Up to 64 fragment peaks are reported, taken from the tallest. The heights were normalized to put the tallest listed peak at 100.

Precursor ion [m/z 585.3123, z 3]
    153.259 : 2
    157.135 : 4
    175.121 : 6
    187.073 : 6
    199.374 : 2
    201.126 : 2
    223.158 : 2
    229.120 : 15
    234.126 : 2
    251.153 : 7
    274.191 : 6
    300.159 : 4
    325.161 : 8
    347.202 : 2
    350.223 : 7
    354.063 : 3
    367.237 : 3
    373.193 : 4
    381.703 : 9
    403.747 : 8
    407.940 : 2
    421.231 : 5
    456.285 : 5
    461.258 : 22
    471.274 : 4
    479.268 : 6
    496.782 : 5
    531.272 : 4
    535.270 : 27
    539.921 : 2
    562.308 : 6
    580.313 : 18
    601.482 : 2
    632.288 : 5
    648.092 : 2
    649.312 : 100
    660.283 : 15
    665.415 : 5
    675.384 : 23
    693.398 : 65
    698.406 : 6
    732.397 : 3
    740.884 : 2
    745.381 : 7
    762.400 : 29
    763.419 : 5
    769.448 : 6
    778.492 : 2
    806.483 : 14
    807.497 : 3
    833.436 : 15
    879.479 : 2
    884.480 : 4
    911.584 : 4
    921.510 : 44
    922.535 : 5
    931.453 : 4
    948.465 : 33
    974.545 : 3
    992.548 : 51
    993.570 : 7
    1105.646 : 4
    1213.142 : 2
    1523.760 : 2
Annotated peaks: -
Putative peptide: none found
Observed mass: 1752.915 Da

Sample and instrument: Sample origin: Diplonema papillatum. Sample details: strain: ATCC 50162; material: cells; medium: ocean salt medium with 1% horse serum and 0.04% yeast extract; time: late exponential phase. Digestion was done with trypsin. Mass spectrometer: LTQ Orbitrap Elite. Multiply charged fragments may be listed at their singly charged m/z, since the data were charge-deconvoluted.